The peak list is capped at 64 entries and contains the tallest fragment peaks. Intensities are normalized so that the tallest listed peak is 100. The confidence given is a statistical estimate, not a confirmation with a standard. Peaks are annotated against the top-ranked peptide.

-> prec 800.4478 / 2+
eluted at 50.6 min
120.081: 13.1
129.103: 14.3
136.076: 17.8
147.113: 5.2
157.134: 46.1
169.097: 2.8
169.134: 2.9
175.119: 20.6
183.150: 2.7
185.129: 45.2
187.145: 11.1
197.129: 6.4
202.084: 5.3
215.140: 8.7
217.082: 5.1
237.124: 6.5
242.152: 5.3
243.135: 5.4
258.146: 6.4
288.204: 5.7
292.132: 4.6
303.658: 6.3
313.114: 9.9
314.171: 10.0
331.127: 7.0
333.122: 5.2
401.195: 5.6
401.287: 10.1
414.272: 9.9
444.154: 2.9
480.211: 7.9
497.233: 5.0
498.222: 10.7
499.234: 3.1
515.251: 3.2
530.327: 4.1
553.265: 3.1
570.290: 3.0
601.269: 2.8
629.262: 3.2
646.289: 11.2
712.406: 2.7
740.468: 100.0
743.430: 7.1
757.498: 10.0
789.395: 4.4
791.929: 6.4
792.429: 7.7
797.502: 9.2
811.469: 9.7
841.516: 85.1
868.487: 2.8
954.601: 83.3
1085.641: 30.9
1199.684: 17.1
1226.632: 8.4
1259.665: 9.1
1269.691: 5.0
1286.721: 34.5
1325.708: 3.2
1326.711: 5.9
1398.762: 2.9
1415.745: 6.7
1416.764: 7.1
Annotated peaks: 175.119 = y1, 288.204 = y2, 401.287 = y3, 530.327 = y4, 740.468 = y6, 841.516 = y7, 954.601 = y8, 1085.641 = y9, 1199.684 = y10, 1286.721 = y11, 185.129 = b2, 314.171 = b3, 515.251 = b5, 646.289 = b6, 1269.691 = y11-NH3, 497.233 = b5-H2O, 498.222 = b5-NH3, 629.262 = b6-NH3, 157.134 = a2, 791.929 = prec-NH3++, 187.145 = int LT-CO, 197.129 = int LT-H2O, 202.084 = int SN, 215.140 = int LT, 217.082 = int ES, 243.135 = int LE, 313.114 = int ESN-H2O, 331.127 = int ESN, 333.122 = int SNM, 792.429 = prec-NH3++ isotope
Possible identities:
1. ALESNMLTPIELIR, 99%
PTMs: none | Elemental formula: C70H122N18O22S | Backbone bonds with an ion: 11 of 13 | Precursor neutral mass: 1598.881 Da | Residues the ladder does not order: A1-L2, P9-I10

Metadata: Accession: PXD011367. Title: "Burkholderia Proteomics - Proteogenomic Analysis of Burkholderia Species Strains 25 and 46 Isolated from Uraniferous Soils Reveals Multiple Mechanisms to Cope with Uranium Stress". The sample was taken from Burkholderia sp. H5.7(2011). Cell pellets lysed in SDS buffer with freeze-thaw and bead beating; SDS-PAGE lanes cut into four sections, in-gel trypsin digestion; nanoLC C18 60 min gradient, Q Exactive HF data-dependent MS/MS; three technical replicates. Recorded for this sample: strain: SRS-46; genome: SAMN08567954; material: cells; treatment: untreated (no uranium); dose: 0 µM uranium; time: 1 day; medium: 4 M medium with 0.04% yeast extract. The sample was digested using trypsin.